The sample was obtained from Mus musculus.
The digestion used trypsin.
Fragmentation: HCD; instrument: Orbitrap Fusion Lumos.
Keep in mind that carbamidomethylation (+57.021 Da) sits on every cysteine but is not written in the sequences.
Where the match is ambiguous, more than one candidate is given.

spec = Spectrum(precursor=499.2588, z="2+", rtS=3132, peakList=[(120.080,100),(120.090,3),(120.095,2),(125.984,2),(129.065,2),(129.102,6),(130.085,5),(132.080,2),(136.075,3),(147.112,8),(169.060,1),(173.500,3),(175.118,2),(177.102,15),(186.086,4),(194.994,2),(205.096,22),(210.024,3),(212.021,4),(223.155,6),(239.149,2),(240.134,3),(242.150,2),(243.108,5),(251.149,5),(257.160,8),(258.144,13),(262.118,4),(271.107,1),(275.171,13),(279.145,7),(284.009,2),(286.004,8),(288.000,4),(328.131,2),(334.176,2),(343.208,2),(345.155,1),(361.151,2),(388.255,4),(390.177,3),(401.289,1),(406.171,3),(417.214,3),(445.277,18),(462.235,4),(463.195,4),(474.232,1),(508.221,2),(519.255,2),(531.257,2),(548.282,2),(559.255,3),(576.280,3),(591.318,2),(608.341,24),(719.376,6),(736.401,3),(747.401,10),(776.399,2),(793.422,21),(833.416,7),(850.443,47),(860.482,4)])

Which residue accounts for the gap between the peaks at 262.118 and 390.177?
Difference 128.059, in line with glutamine (Q) (residue mass 128.059).

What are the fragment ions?
147.112 [y1], 275.171 [y2], 388.255 [y3], 445.277 [y4], 608.341 [y5], 736.401 [y6], 793.422 [y7], 850.443 [y8], 205.096 [b2], 262.118 [b3], 390.177 [b4], 129.102 [y1-H2O], 130.085 [y1-NH3], 257.160 [y2-H2O], 258.144 [y2-NH3], 591.318 [y5-NH3], 719.376 [y6-NH3], 776.399 [y7-NH3], 833.416 [y8-NH3], 417.214 [y8-NH3++], 177.102 [a2], 186.086 [int(GQ)], 242.150 [int(IQ)], 243.108 [int(GGQ)], 334.176 [int(YGI)], 406.171 [int(GGQY)], 462.235 [int(QYGI)], 120.080 [F immonium], 136.075 [Y immonium]

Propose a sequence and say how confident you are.
FGGQYGIQK - 0.99

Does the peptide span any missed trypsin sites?
No.

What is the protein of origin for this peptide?
Hematopoietic lineage cell-specific protein (Hcls1, P49710), residues 194 to 202.

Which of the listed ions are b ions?
b2, b3 and b4.